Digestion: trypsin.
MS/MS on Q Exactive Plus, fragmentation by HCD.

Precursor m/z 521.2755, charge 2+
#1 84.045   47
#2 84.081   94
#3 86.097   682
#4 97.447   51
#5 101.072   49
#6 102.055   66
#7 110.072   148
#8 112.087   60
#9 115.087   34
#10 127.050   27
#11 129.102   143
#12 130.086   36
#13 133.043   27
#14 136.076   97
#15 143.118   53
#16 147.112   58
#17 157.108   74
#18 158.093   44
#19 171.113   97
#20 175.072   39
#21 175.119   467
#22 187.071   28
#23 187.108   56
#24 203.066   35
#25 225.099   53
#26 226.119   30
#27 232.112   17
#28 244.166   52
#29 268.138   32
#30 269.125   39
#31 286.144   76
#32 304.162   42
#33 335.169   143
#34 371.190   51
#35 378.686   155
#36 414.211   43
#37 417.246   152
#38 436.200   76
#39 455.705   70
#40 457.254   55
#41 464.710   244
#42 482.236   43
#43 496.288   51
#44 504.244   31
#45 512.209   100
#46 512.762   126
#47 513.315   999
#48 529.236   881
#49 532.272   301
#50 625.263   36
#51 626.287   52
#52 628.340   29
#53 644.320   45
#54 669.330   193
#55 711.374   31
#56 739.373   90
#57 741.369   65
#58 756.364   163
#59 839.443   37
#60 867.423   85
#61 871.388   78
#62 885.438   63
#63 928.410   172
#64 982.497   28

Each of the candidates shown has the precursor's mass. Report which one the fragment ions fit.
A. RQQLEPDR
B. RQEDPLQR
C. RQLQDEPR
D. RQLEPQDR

B, namely RQEDPLQR.

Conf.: confident
Annotation: 84.045 is imm(E-H2O); 86.097 is imm(L/I); 101.072 is imm(Q); 102.055 is imm(E); 112.087 is imm(R-NH3); 157.108 is y1-H2O; 158.093 is y1-NH3; 175.119 is y1; 268.138 is b2-NH3; 414.211 is b3; 496.288 is y4-NH3; 512.209 is b4-NH3; 512.762 is parent-NH3^2+; 513.315 is y4; 529.236 is b4; 626.287 is b5; 628.340 is y5; 711.374 is a6; 739.373 is b6; 867.423 is b7; 885.438 is y7